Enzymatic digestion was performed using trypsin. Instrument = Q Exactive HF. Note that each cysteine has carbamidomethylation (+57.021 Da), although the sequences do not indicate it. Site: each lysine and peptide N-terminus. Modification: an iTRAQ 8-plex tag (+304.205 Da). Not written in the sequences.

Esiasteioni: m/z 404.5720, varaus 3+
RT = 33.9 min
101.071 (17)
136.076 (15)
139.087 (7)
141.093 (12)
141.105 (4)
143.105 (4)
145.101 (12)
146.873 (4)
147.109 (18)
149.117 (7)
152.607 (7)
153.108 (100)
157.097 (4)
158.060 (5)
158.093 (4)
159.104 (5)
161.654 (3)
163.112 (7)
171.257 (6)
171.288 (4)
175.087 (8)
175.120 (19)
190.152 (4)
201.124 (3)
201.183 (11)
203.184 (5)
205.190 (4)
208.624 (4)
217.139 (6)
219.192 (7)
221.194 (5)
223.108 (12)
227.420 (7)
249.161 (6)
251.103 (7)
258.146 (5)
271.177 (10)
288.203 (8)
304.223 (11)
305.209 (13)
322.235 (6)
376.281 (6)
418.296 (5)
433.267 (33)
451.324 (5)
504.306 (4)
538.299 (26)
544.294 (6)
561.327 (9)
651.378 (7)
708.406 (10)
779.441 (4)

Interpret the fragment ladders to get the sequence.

For precursor m/z 404.5720 and charge 3+: neutral mass 1210.694 Da.

y fragments, read from the C-terminus, starting with one water and one proton (19.018):
y1 175.120: +156.102 = R
y2 288.203: +113.083 = L/I
y4 538.299: +250.096 = possibly S + Y
y5 651.378: +113.079 = L/I
y6 708.406: +57.028 = G
y7 779.441: +71.035 = A
Between the last y ion and the whole peptide (MH+): 432.26 = Q with the terminal +304.21

b series read N-terminus first; origin at a proton (1.007):
b1 433.267: +432.260 = Q with the terminal +304.21
b2 504.306: +71.039 = A
b3 561.327: +57.021 = G

Combined: QAGL[250.096 Da]LR. These steps give only the mass of each gap. L stands for leucine or isoleucine, which have the same mass.

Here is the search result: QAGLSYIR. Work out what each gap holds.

250.096: SY, 250.095 by calculation
Calculated mass 1210.698 Da; observed 1210.694 Da.

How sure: almost certain
Interpreted peaks:
101.071	imm(Q)
136.076	imm(Y)
158.093	y1-NH3
175.120	y1
258.146	internal GLS
271.177	y2-NH3
288.203	y2
433.267	b1
504.306	b2
538.299	y4
544.294	b3-NH3
561.327	b3
651.378	y5
708.406	y6
779.441	y7